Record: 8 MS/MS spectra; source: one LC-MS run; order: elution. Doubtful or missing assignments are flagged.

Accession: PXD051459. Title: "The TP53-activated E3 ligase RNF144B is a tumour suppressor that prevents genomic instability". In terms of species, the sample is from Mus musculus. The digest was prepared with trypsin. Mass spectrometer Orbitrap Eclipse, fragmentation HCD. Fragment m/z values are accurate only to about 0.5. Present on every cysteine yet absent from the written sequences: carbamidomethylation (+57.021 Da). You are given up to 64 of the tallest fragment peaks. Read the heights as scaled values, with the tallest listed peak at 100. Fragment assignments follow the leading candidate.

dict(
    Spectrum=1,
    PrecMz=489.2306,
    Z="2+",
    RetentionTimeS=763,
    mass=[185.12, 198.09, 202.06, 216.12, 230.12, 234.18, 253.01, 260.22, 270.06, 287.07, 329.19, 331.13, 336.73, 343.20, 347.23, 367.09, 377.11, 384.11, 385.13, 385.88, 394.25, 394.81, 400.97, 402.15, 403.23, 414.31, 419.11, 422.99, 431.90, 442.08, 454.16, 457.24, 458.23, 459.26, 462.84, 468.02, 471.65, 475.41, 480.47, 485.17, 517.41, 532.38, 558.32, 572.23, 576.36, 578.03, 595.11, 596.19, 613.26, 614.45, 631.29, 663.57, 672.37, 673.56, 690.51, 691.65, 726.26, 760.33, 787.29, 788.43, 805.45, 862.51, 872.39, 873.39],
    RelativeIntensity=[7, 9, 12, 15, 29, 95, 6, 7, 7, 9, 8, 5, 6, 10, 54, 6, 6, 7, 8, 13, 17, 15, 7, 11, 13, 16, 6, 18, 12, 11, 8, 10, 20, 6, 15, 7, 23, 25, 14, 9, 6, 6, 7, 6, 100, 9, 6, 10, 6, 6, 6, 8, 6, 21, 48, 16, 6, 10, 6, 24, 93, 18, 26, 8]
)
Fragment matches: 216.12 = y2-H2O; 234.18 = y2; 270.06 = b3-NH3; 287.07 = b3; 329.19 = y3-H2O; 347.23 = y3; 384.11 = b4-H2O; 385.13 = b4-NH3; 402.15 = b4; 403.23 = y7++; 431.90 = y8++; 475.41 = y4; 480.47 = p-H2O++; 485.17 = b5-H2O; 558.32 = y5-H2O; 576.36 = y5; 613.26 = b6-H2O; 631.29 = b6; 726.26 = b7-H2O; 788.43 = y7-NH3; 805.45 = y7; 862.51 = y8
Proposed peptide: DGNN(deam)TQLSK
Match probability: 0.65
Runners-up: DGN(deam)NTQLSK 0.30
The peaks do not settle the modification site.

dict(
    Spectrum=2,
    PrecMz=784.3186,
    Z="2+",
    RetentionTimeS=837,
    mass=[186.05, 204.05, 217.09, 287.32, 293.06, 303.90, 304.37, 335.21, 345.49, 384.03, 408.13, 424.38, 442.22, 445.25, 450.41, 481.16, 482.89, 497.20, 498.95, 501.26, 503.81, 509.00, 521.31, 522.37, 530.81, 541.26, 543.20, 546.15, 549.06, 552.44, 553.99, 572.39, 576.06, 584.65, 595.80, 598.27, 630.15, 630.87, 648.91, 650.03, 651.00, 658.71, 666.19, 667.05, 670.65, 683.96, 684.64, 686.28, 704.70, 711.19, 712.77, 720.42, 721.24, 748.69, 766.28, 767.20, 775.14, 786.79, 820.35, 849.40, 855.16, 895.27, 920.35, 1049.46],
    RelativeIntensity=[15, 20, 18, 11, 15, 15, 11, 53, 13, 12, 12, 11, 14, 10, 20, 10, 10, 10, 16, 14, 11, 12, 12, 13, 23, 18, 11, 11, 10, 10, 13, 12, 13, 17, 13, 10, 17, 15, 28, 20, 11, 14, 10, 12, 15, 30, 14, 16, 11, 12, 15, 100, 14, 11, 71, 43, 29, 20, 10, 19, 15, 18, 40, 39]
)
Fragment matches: 217.09 = b2; 335.21 = y2; 501.26 = b5-H2O; 521.31 = y4; 630.15 = b6-H2O; 720.42 = y6; 721.24 = y6 iso1; 849.40 = y7; 920.35 = y8; 1049.46 = y9
Proposed peptide: TDSSQEAEAQAN(deam)CR
Match probability: 0.99
Cleavages seen: 7 of 13; Stretches of unproven order: T1-D2, S3-Q5, A9-Q10, A11-N12, C13-R14

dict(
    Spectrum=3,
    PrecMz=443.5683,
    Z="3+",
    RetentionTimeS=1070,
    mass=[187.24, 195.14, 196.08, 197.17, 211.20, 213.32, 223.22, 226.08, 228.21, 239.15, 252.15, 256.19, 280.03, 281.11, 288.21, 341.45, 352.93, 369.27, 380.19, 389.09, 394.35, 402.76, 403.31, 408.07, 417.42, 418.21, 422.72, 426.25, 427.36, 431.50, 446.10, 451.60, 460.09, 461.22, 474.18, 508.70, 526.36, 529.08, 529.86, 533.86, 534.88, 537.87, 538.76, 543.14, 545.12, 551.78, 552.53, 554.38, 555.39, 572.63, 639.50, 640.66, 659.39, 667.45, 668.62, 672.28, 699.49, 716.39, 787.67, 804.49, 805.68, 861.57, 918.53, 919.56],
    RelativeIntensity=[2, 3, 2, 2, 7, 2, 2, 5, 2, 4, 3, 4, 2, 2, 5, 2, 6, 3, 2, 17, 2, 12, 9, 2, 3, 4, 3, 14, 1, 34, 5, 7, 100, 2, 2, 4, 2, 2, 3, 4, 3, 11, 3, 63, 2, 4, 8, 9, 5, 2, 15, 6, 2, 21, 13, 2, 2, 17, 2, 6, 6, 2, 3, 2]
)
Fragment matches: none made
Proposed peptide: no reliable match

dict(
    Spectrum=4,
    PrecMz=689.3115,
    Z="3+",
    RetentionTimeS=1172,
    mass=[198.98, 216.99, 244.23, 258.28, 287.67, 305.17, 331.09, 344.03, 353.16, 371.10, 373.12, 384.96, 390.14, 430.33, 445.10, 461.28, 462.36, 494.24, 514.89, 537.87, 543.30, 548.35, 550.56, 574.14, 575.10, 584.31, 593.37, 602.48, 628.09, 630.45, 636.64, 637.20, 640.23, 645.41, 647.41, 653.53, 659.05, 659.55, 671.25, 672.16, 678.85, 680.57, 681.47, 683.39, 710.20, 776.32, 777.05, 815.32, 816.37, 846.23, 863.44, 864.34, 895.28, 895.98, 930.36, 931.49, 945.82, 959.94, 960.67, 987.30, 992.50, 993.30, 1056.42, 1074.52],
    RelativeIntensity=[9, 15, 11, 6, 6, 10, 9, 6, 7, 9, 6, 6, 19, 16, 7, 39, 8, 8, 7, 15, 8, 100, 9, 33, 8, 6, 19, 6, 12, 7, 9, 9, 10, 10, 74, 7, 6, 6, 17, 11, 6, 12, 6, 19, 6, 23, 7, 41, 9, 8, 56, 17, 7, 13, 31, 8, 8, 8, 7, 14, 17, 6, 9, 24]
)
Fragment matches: 287.67 = b4++; 373.12 = y3-NH3; 390.14 = y3; 445.10 = b3; 461.28 = y4; 462.36 = y4 iso1; 494.24 = b8++; 537.87 = b9++; 548.35 = y5; 574.14 = b4; 575.10 = b4 iso1; 593.37 = b10-H2O++; 602.48 = b10++; 647.41 = y6; 683.39 = p-H2O+++; 710.20 = b12++; 776.32 = y7; 815.32 = b6; 816.37 = b6 iso1; 863.44 = y8; 864.34 = y8 iso1; 930.36 = b7; 931.49 = b7 iso1; 987.30 = b8; 992.50 = y9; 1056.42 = b9-H2O; 1074.52 = b9
Proposed peptide: RCQEIQN(deam)GSESEVSASQR
Match probability: 0.95
Cleavages seen: 12 of 17; Stretches of unproven order: R1-Q3, I5-Q6, S16-R18

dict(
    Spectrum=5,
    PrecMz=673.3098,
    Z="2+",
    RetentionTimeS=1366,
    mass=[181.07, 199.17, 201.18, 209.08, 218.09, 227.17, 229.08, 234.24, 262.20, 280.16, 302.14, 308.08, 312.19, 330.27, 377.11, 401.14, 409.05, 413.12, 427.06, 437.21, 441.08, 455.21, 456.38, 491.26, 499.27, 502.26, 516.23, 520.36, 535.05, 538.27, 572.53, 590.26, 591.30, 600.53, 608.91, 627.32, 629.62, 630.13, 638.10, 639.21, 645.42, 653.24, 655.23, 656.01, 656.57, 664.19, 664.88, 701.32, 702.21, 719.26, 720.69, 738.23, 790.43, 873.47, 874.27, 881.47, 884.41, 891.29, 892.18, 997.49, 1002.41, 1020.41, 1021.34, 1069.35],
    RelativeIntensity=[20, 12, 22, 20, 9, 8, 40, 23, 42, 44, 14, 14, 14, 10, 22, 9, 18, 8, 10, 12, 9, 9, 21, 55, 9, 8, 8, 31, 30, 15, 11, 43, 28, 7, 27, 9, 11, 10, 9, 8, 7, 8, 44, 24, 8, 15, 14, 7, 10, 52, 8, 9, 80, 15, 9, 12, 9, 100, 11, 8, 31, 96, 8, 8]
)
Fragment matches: 199.17 = a2; 209.08 = b2-H2O; 227.17 = b2; 262.20 = y2; 308.08 = b3-H2O; 377.11 = y3; 427.06 = a4; 437.21 = b4-H2O; 455.21 = b4; 491.26 = y4; 538.27 = b5-H2O; 590.26 = y5; 608.91 = y11++; 627.32 = b6; 664.19 = p-H2O++; 701.32 = y6-H2O; 702.21 = y6-NH3; 719.26 = y6; 738.23 = b7-H2O; 790.43 = y7; 873.47 = y8-H2O; 891.29 = y8; 892.18 = y8 iso1; 1020.41 = y9; 1021.34 = y9 iso1
Proposed peptide: EPVETAEVNN(deam)DK
Match probability: 0.98
Cleavages seen: 10 of 11; Stretches of unproven order: D11-K12

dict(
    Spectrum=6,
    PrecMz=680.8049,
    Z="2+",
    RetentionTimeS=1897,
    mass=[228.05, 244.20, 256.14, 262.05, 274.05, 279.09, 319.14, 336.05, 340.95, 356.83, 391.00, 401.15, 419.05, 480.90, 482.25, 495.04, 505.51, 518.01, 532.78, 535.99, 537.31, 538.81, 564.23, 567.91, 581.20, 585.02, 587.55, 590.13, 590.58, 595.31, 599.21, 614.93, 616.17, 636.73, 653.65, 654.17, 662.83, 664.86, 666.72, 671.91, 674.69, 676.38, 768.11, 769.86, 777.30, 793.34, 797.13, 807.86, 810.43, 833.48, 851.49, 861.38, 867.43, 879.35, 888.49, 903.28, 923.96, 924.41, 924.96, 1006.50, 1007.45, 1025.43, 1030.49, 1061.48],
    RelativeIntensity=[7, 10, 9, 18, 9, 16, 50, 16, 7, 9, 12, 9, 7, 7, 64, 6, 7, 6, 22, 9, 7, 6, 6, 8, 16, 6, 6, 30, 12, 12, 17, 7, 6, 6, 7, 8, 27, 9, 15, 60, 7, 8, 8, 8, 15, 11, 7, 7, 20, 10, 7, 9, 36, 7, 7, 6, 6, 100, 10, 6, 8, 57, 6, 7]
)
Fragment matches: 244.20 = y2-H2O; 262.05 = b2-NH3 or y2; 279.09 = b2; 319.14 = y3; 336.05 = b3; 419.05 = b4-H2O; 482.25 = y4; 532.78 = y11-H2O++; 595.31 = y5; 599.21 = y12++; 671.91 = p-H2O++; 793.34 = y7-NH3; 810.43 = y7; 861.38 = b9-H2O; 867.43 = y8; 879.35 = b9; 924.41 = y9; 1007.45 = y10-H2O; 1025.43 = y10
Proposed peptide: YN(deam)GTGGQSIYGDK
Match probability: 0.98
Cleavages seen: 9 of 12; Stretches of unproven order: Q7-S8, G11-K13

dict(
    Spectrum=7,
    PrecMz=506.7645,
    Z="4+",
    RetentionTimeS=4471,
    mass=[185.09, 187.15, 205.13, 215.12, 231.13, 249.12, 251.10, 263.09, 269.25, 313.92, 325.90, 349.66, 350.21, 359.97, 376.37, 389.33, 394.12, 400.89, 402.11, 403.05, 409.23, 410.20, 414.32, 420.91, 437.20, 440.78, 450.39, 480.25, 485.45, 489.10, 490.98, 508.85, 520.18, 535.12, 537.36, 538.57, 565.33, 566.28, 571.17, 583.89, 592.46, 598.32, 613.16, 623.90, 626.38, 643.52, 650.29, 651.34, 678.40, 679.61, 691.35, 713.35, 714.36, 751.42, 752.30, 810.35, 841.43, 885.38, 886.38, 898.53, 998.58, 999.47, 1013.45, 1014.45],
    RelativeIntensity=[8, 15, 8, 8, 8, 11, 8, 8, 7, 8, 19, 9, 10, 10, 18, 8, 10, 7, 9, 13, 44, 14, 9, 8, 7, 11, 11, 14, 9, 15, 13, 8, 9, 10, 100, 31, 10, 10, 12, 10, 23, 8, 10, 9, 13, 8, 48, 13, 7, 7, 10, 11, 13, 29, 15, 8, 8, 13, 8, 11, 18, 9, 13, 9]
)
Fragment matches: 205.13 = y3++; 269.25 = y5++; 325.90 = y6++; 376.37 = y7++; 409.23 = y3; 410.20 = y3 iso1; 480.25 = y4; 537.36 = y5; 592.46 = y11++; 650.29 = y6; 651.34 = y6 iso1; 751.42 = y7; 752.30 = y7 iso1; 810.35 = y15++; 841.43 = b8; 898.53 = y8; 1013.45 = b10; 1014.45 = b10 iso1
Proposed peptide: GAYIHALDN(deam)GLFTLGAPHR
Match probability: 0.90
Cleavages seen: 9 of 18; Stretches of unproven order: G1-I4, H5-D8, N9-G10, P17-R19

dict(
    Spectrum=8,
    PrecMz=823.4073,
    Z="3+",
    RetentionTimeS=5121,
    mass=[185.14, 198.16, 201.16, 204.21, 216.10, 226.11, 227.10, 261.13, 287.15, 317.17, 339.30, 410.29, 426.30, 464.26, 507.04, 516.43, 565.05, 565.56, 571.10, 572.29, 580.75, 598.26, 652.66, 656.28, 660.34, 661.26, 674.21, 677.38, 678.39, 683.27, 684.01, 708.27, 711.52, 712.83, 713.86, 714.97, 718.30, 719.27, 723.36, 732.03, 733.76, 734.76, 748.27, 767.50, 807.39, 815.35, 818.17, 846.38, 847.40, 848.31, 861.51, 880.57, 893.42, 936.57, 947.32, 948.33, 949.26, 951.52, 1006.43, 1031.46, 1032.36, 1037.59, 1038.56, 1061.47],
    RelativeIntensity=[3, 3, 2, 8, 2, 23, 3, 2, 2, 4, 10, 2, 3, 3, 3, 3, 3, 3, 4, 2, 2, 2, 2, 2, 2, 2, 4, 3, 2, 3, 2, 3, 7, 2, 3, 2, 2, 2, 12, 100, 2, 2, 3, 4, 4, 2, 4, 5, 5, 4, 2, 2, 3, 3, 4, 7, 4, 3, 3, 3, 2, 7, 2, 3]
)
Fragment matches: none made
Proposed peptide: none found